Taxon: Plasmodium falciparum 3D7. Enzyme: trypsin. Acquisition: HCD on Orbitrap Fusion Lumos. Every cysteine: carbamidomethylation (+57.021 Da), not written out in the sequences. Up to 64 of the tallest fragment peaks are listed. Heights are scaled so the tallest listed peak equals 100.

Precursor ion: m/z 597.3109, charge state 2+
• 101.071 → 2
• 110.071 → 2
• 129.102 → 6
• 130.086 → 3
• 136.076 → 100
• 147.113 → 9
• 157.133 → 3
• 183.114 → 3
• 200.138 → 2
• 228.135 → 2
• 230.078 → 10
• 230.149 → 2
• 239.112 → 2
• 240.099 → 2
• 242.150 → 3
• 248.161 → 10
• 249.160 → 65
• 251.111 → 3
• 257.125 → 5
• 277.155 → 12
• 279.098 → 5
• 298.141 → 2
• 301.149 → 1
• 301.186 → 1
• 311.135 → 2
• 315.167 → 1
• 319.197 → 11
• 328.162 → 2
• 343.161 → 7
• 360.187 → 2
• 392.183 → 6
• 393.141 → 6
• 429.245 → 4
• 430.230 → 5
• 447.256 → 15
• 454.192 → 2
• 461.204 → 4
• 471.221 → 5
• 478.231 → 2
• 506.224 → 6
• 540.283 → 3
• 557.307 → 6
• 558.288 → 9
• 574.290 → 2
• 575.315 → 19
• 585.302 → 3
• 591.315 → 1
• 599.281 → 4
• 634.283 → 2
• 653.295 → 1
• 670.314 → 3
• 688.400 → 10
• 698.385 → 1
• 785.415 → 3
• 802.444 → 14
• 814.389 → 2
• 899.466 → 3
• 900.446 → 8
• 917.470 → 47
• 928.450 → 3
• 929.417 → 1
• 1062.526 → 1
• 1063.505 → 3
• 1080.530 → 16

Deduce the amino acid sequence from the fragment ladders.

The neutral mass calculated from the precursor m/z 597.3109 and charge 2+ is 1192.607 Da.

Take water plus a proton (19.018) as the start and read the y series from the C-terminus:
y1 147.113: +128.095 = K
y2 248.161: +101.048 = T
y3 319.197: +71.036 = A
y4 447.256: +128.059 = Q
y5 575.315: +128.059 = Q
y6 688.400: +113.085 = L/I
y7 802.444: +114.044 = N
y8 917.470: +115.026 = D
y9 1080.530: +163.060 = Y
From: last y ion; to: whole peptide (MH+); difference: 113.08 = L/I

Starting from a proton (1.007), the b series reads from the N-terminus:
b2 277.155: +276.148 = a gap that could be L/I + Y
b3 392.183: +115.028 = D
b4 506.224: +114.041 = N

The peptide assignment is LYDNIQQATK, for which the calculated mass is 1192.609 Da. The masses do not tell L from I, so that choice is not read from the ladders.

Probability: 0.99
What each peak is:
| m/z | ion |
|---|---|
| 147.11 | y1 |
| 248.16 | y2 |
| 319.20 | y3 |
| 447.26 | y4 |
| 575.32 | y5 |
| 688.40 | y6 |
| 802.44 | y7 |
| 917.47 | y8 |
| 1080.53 | y9 |
| 277.16 | b2 |
| 392.18 | b3 |
| 506.22 | b4 |
| 129.10 | y1-H2O |
| 130.09 | y1-NH3 |
| 230.15 | y2-H2O |
| 301.19 | y3-H2O |
| 429.25 | y4-H2O |
| 430.23 | y4-NH3 |
| 557.31 | y5-H2O |
| 558.29 | y5-NH3 |
| 785.42 | y7-NH3 |
| 899.47 | y8-H2O |
| 900.45 | y8-NH3 |
| 1062.53 | y9-H2O |
| 1063.51 | y9-NH3 |
| 928.45 | b8-H2O |
| 249.16 | a2 |
| 478.23 | a4 |
| 200.14 | internal-NI-CO |
| 228.14 | internal-NI |
| 230.08 | internal-DN |
| 242.15 | internal-IQ |
| 257.13 | internal-QQ |
| 279.10 | internal-YD |
| 301.15 | internal-QAT |
| 328.16 | internal-QQA |
| 343.16 | internal-DNI |
| 393.14 | internal-YDN |
| 471.22 | internal-DNIQ |
| 101.07 | imm(Q) |
| 136.08 | imm(Y) |